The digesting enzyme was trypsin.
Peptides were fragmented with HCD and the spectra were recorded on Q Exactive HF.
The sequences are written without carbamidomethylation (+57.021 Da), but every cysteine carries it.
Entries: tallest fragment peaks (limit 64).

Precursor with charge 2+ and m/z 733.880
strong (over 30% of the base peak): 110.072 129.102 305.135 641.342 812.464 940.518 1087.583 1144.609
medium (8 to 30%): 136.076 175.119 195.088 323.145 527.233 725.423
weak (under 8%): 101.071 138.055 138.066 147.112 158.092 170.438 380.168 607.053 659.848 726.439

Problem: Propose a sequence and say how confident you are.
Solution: NAHGFQSPTGPVVR (99%)

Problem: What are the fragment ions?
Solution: 101.071: immonium Q; 110.072: immonium H; 158.092: a2; 175.119: y1; 195.088: internal HG; 305.135: b3-H2O; 323.145: b3; 380.168: b4; 527.233: b5; 641.342: y12++; 725.423: y7; 812.464: y8; 940.518: y9; 1087.583: y10; 1144.609: y11

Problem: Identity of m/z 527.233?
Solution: At m/z 527.233 the ion is b5, which denotes the first 5 residues (NAHGF), charge 1+.